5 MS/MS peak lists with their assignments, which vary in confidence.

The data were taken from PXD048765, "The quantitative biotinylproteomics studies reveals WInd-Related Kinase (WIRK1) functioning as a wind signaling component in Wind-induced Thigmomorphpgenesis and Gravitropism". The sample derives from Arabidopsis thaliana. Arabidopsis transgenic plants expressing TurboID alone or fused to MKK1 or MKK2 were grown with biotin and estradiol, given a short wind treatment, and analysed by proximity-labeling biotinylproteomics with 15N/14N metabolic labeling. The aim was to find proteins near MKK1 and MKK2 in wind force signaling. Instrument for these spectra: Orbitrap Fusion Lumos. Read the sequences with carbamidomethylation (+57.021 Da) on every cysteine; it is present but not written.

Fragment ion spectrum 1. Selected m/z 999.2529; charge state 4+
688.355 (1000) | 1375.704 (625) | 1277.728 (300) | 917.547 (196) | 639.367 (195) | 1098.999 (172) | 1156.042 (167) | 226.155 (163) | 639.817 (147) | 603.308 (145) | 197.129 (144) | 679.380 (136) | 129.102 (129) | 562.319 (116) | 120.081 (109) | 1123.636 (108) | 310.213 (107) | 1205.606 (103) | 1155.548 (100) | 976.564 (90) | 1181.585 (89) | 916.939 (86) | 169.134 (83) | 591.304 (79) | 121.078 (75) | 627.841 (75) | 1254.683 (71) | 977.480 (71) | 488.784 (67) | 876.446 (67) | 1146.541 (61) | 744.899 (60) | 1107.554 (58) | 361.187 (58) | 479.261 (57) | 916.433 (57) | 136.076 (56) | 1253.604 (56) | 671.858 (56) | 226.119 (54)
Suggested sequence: unidentified
Measured neutral mass: 3992.982 Da

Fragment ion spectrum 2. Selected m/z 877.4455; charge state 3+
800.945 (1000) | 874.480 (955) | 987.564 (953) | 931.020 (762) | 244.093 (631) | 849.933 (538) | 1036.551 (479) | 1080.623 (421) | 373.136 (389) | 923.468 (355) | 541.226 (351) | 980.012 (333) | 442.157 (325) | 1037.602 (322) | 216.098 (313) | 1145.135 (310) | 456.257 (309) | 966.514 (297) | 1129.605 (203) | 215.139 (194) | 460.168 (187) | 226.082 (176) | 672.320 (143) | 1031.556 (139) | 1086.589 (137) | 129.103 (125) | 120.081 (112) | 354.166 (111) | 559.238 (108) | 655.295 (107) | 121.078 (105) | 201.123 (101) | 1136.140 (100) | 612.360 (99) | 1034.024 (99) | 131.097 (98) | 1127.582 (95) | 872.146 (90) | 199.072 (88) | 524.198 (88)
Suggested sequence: NEESVLLFPELILS(ph)PQERPPSR
Assignment confidence: 0.99
Explained intensity: 84%; Measured neutral mass: 2629.315 Da
What each peak is:
800.945 (1000) (y14-H3PO4(2+)) | 874.480 (955) (y15-H3PO4(2+)) | 987.564 (953) (y17-H3PO4(2+)) | 931.020 (762) (y16-H3PO4(2+)) | 244.093 (631) (b2) | 849.933 (538) (y14(2+)) | 1036.551 (479) (y17(2+)) | 1080.623 (421) (y19-H3PO4(2+)) | 373.136 (389) (b3) | 923.468 (355) (y15(2+)) | 541.226 (351) (b5-H2O) | 980.012 (333) (y16(2+)) | 442.157 (325) (b4-H2O) | 1037.602 (322) (?) | 216.098 (313) (a2) | 1145.135 (310) (y20-H3PO4(2+)) | 456.257 (309) (y4) | 966.514 (297) (y8) | 1129.605 (203) (y19(2+)) | 215.139 (194) (?) | 460.168 (187) (b4) | 226.082 (176) (b2-H2O) | 672.320 (143) (b6) | 1031.556 (139) (?) | 1086.589 (137) (?) | 129.103 (125) (?) | 120.081 (112) (imm. F) | 354.166 (111) (?) | 559.238 (108) (b5) | 655.295 (107) (b6-NH3) | 121.078 (105) (?) | 201.123 (101) (?) | 1136.140 (100) (?) | 612.360 (99) (y5) | 1034.024 (99) (?) | 131.097 (98) (?) | 1127.582 (95) (?) | 872.146 (90) (?) | 199.072 (88) (?) | 524.198 (88) (?)

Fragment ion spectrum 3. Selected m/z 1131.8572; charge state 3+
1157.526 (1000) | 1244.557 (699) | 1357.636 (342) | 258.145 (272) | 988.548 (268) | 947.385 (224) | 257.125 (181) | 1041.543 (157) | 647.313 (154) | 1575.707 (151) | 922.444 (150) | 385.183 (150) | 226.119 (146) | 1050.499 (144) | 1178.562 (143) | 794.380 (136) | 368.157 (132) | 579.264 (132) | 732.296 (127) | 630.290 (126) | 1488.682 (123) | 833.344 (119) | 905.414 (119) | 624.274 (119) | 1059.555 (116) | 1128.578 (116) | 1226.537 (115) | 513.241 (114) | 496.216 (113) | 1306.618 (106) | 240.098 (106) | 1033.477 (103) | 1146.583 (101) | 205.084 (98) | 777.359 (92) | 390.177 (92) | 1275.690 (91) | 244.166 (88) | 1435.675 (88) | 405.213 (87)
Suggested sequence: SAVFNQFQQQQQQQQSMLSPINTSFSS(ph)PK
Assignment confidence: 0.70
Lower-ranked matches: SAVFNQFQQQQQQQQSMLSPINTSFS(ph)SPK, probability 0.20; SAVFNQFQQQQQQQQSMLSPINTS(ph)FSSPK, probability 0.05
Positional isomers that this scan does not fully resolve.
Source protein: Zinc finger CCCH domain-containing protein 30 (At2g41900, P93755); Measured neutral mass: 3392.550 Da
What each peak is under the best match:
1157.526 (1000) (y10) | 1244.557 (699) (y11) | 1357.636 (342) (y12) | 258.145 (272) (b3) | 988.548 (268) (?) | 947.385 (224) (y8) | 257.125 (181) (internal QQ) | 1041.543 (157) (?) | 647.313 (154) (b6) | 1575.707 (151) (y14) | 922.444 (150) (b8) | 385.183 (150) (internal QQQ) | 226.119 (146) (?) | 1050.499 (144) (b9) | 1178.562 (143) (b10) | 794.380 (136) (b7) | 368.157 (132) (?) | 579.264 (132) (y10(2+)) | 732.296 (127) (y6) | 630.290 (126) (b6-NH3) | 1488.682 (123) (y13) | 833.344 (119) (y7) | 905.414 (119) (b8-NH3) | 624.274 (119) (?) | 1059.555 (116) (y10-H3PO4) | 1128.578 (116) (?) | 1226.537 (115) (y11-H2O) | 513.241 (114) (internal QQQQ) | 496.216 (113) (?) | 1306.618 (106) (b11) | 240.098 (106) (?) | 1033.477 (103) (b9-NH3) | 1146.583 (101) (y11-H3PO4) | 205.084 (98) (?) | 777.359 (92) (b7-NH3) | 390.177 (92) (internal FNQ) | 1275.690 (91) (?) | 244.166 (88) (y2) | 1435.675 (88) (?) | 405.213 (87) (b4)

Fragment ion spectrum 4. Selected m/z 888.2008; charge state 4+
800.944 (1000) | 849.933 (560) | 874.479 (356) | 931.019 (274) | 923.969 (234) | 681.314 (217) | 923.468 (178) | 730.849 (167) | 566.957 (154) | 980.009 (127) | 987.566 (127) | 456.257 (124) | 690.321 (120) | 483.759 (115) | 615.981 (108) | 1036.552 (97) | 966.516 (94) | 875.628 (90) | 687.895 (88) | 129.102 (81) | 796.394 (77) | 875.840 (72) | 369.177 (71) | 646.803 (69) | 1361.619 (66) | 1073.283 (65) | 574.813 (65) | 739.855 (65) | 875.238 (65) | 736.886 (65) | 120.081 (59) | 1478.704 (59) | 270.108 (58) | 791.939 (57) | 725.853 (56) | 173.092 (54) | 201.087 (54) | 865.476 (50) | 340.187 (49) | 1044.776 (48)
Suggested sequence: no reliable match
Measured neutral mass: 3548.774 Da

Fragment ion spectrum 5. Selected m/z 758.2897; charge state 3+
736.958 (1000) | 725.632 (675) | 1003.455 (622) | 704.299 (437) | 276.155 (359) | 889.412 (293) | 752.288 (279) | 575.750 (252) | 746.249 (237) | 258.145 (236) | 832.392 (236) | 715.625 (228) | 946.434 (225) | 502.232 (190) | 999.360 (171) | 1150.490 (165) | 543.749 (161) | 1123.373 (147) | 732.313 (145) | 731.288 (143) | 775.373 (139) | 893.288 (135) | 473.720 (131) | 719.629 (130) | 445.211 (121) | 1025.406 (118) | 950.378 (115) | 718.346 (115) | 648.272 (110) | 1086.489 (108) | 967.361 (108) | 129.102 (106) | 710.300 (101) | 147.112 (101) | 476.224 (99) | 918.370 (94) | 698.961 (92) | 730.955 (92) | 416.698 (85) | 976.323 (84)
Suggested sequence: SRS(ph)YGDM(ox)TEM(ox)GGGGGGGGRDEK
Assignment confidence: 0.75
Lower-ranked matches: S(ph)RSYGDM(ox)TEM(ox)GGGGGGGGRDEK, probability 0.25
Positional isomers that this scan does not fully resolve.
Source protein: Putative clathrin assembly protein At2g25430 (At2g25430, Q8LF20); Measured neutral mass: 2271.847 Da
What each peak is under the best match:
736.958 (1000) (precursor-CH4SO(3+)) | 725.632 (675) (precursor-H3PO4(3+)) | 1003.455 (622) (y12) | 704.299 (437) (?) | 276.155 (359) (y2) | 889.412 (293) (y10) | 752.288 (279) (precursor-H2O(3+)) | 575.750 (252) (y13(2+)) | 746.249 (237) (b6) | 258.145 (236) (y2-H2O) | 832.392 (236) (y9) | 715.625 (228) (?) | 946.434 (225) (y11) | 502.232 (190) (y12(2+)) | 999.360 (171) (b20(2+)) | 1150.490 (165) (y13) | 543.749 (161) (y13-CH4SO(2+)) | 1123.373 (147) (b9) | 732.313 (145) (?) | 731.288 (143) (?) | 775.373 (139) (y8) | 893.288 (135) (b7) | 473.720 (131) (y11(2+)) | 719.629 (130) (?) | 445.211 (121) (y10(2+)) | 1025.406 (118) (b9-H3PO4) | 950.378 (115) (b20-H3PO4(2+)) | 718.346 (115) (y7) | 648.272 (110) (b6-H3PO4) | 1086.489 (108) (y13-CH4SO) | 967.361 (108) (?) | 129.102 (106) (y1-H2O) | 710.300 (101) (?) | 147.112 (101) (y1) | 476.224 (99) (b4-H3PO4) | 918.370 (94) (?) | 698.961 (92) (?) | 730.955 (92) (?) | 416.698 (85) (y9(2+)) | 976.323 (84) (b8-H2O)